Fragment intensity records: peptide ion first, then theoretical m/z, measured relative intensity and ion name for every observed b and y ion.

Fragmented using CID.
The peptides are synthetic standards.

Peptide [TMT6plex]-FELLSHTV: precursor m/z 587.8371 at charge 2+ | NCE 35
(219.134,40) "y2";
(356.193,50) "y3";
(377.239,10) "b1";
(443.225,50) "y4";
(478.774,350) "b6²⁺";
(506.281,220) "b2";
(529.298,999) "b7²⁺";
(556.309,60) "y5";
(619.365,50) "b3";
(669.393,30) "y6";
(732.449,200) "b4";
(819.481,330) "b5";
(956.540,90) "b6"

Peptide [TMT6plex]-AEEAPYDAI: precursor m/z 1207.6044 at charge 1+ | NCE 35
(430.250,60) "b2";
(559.292,180) "b3";
(578.282,20) "y5";
(630.330,290) "b4";
(727.382,20) "b5";
(890.446,70) "b6";
(907.404,20) "y8";
(1005.473,999) "b7";
(1076.510,220) "b8"

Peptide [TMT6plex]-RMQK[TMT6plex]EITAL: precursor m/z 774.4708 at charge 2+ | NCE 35
(386.271,50) "b1";
(501.818,110) "b4²⁺";
(517.312,20) "b2";
(566.339,999) "b5²⁺";
(622.881,490) "b6²⁺";
(645.370,40) "b3";
(673.405,599) "b7²⁺";
(708.924,669) "b8²⁺";
(903.571,60) "y6";
(1002.628,20) "b4";
(1031.630,40) "y7";
(1131.671,40) "b5";
(1162.670,130) "y8";
(1244.755,40) "b6";
(1345.803,10) "b7"

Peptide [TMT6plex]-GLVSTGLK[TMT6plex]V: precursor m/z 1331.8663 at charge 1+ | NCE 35
(400.276,30) "b2";
(475.344,80) "y2";
(499.344,90) "b3";
(586.376,60) "b4";
(588.428,40) "y3";
(645.450,130) "y4";
(687.424,70) "b5";
(744.445,130) "b6";
(746.497,130) "y5";
(833.529,310) "y6";
(857.529,200) "b7";
(932.598,120) "y7";
(1045.682,60) "y8";
(1214.787,999) "b8"

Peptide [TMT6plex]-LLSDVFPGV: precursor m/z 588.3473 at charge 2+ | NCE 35
(272.160,739) "y3";
(419.229,120) "y4";
(757.466,150) "b5";
(904.534,999) "b6";
(1058.608,10) "b8"

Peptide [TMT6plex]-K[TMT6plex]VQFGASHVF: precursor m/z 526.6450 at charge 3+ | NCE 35
(265.155,50) "y2";
(407.781,20) "b3²⁺";
(481.315,10) "b4²⁺";
(509.826,20) "b5²⁺";
(545.345,90) "b6²⁺";
(588.861,519) "b7²⁺";
(657.390,999) "b8²⁺";
(706.924,20) "b9²⁺";
(1176.714,10) "b7"

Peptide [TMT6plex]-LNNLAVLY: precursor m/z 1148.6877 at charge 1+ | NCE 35
(343.254,27) "b1";
(457.297,81) "b2";
(571.340,243) "b3";
(684.424,405) "b4";
(755.461,783) "b5";
(854.530,999) "b6";
(967.614,567) "b7"

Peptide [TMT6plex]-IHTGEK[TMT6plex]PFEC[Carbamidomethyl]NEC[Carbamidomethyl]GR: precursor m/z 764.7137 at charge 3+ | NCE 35
(343.254,200) "b1";
(384.216,10) "b5²⁺";
(392.171,150) "y3";
(480.313,130) "b2";
(521.214,20) "y4";
(562.845,390) "b6²⁺";
(581.361,60) "b3";
(584.729,40) "y9²⁺";
(611.371,40) "b7²⁺";
(635.257,50) "y5";
(638.382,50) "b4";
(684.906,80) "b8²⁺";
(749.427,350) "b9²⁺";
(767.425,40) "b5";
(795.287,160) "y6";
(827.879,20) "y11²⁺";
(829.442,60) "b10²⁺";
(856.390,240) "y12²⁺";
(886.464,70) "b11²⁺";
(906.914,360) "y13²⁺";
(924.330,60) "y7";
(950.985,320) "b12²⁺";
(975.443,999) "y14²⁺";
(1031.000,40) "b13²⁺";
(1059.511,230) "b14²⁺";
(1071.398,60) "y8";
(1124.683,40) "b6";
(1168.451,310) "y9";
(1368.804,20) "b8";
(1525.709,20) "y10"

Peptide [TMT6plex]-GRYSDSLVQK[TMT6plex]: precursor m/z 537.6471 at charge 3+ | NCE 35
(222.150,30) "b2²⁺";
(252.671,10) "y2²⁺";
(302.205,20) "y3²⁺";
(347.198,20) "b4²⁺";
(376.276,170) "y1";
(404.711,999) "b5²⁺";
(448.227,130) "b6²⁺";
(503.293,30) "y7²⁺";
(504.334,509) "y2";
(554.303,200) "b8²⁺";
(603.403,160) "y3";
(618.333,140) "b9²⁺";
(716.487,40) "y4";
(803.519,430) "y5";
(808.415,30) "b5";
(895.447,10) "b6";
(1008.531,40) "b7";
(1107.600,10) "b8"

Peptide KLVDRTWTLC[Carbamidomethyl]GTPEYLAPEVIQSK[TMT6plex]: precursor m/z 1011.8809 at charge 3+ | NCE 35
(376.276,100) "y1";
(463.308,110) "y2";
(515.311,80) "y7²⁺";
(550.829,20) "y8²⁺";
(557.324,150) "b9²⁺";
(591.366,160) "y3";
(607.371,20) "y9²⁺";
(688.903,50) "y10²⁺";
(704.450,170) "y4";
(713.430,20) "b6";
(716.374,60) "b12²⁺";
(764.901,20) "b13²⁺";
(801.951,20) "y12²⁺";
(803.519,100) "y5";
(829.422,480) "b14²⁺";
(899.510,20) "b7";
(910.954,709) "b15²⁺";
(932.561,50) "y6";
(961.001,50) "y15²⁺";
(967.496,999) "b16²⁺";
(1000.557,30) "b8";
(1003.014,150) "b17²⁺";
(1029.614,739) "y7";
(1051.541,20) "b18²⁺";
(1100.651,270) "y8";
(1116.062,110) "b19²⁺";
(1165.596,100) "b20²⁺";
(1213.735,80) "y9";
(1222.138,30) "b21²⁺";
(1286.167,30) "b22²⁺";
(1329.683,10) "b23²⁺";
(1330.694,40) "b11";
(1347.194,60) "y21²⁺";
(1376.799,50) "y10";
(1431.741,50) "b12";
(1657.837,10) "b14";
(1820.900,10) "b15";
(1933.984,20) "b16"

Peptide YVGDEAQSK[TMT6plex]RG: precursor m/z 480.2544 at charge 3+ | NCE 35
(263.139,110) "b2";
(402.748,20) "y5²⁺";
(435.187,20) "b4";
(438.267,20) "y6²⁺";
(502.788,20) "y7²⁺";
(560.301,20) "y8²⁺";
(588.812,470) "y9²⁺";
(589.398,999) "y3";
(638.346,60) "y10²⁺"

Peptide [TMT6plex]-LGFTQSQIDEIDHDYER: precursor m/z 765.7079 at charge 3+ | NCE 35
(304.162,40) "y2";
(343.254,110) "b1";
(360.159,250) "y5²⁺";
(400.276,260) "b2";
(417.672,120) "y6²⁺";
(467.225,509) "y3";
(474.215,130) "y7²⁺";
(538.736,250) "y8²⁺";
(547.344,559) "b3";
(582.252,430) "y4";
(596.249,350) "y9²⁺";
(648.392,470) "b4";
(652.791,290) "y10²⁺";
(716.821,30) "y11²⁺";
(719.311,729) "y5";
(776.450,619) "b5";
(824.366,40) "y13²⁺";
(834.338,999) "y6";
(857.436,160) "b13²⁺";
(863.482,290) "b6";
(874.890,20) "y14²⁺";
(914.949,869) "b14²⁺";
(947.422,440) "y7";
(948.424,190) "y15²⁺";
(976.935,160) "y16²⁺";
(991.541,729) "b7";
(996.481,160) "b15²⁺";
(1061.002,549) "b16²⁺";
(1076.464,250) "y8";
(1104.625,240) "b8";
(1191.491,809) "y9";
(1219.652,240) "b9";
(1304.575,250) "y10";
(1348.695,180) "b10";
(1432.634,30) "y11";
(1461.779,60) "b11";
(1519.666,30) "y12";
(1576.806,120) "b12"